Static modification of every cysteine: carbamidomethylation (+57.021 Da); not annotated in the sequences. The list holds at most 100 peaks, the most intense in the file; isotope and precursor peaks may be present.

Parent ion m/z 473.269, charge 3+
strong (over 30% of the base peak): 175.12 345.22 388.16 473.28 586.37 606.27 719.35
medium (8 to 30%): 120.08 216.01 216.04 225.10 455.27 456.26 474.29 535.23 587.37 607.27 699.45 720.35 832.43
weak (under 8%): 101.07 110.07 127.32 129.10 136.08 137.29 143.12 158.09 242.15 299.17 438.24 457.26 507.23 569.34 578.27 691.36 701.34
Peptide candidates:
1. SHYFALLLQGLR: very high
Modified residues: none
Molecular formula: C67H104N18O16
Theoretical neutral mass: 1416.7878 Da
Backbone bonds with an ion: 8 of 11
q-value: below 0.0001
From protein: PTS mannose/fructose/sorbose transporter subunit IIC (IGS65_009090, A0AAX1K234)
Position in protein: 141-152
Species: Streptococcus mutans
Residues the ladder does not order: S1-H2, L8-Q9, G10-L11
Assigned peaks:
- y1, 175.12
- y3, 345.22
- y5, 586.37
- y6, 699.45
- b2, 225.10
- b3, 388.16
- b4, 535.23
- b5, 606.27
- b6, 719.35
- b7, 832.43
- y1-NH3, 158.09
- y4-H2O, 455.27
- y4-NH3, 456.26
- y5-NH3, 569.34
- b6-H2O, 701.34
- a4, 507.23
- a5, 578.27
- int(LQ), 242.15
- int(LQG), 299.17
- immonium Q, 101.07
- immonium H, 110.07
- immonium F, 120.08
- immonium Y, 136.08
- y4-NH3+i, 457.26
- y5+i, 587.37
- b5+i, 607.27
- b6+i, 720.35

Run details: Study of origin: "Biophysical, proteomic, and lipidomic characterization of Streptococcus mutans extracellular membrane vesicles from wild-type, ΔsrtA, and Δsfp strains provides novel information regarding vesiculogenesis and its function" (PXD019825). The biological source of the sample is Streptococcus mutans serotype C. Protease used: trypsin. The peptides were measured on Q Exactive HF.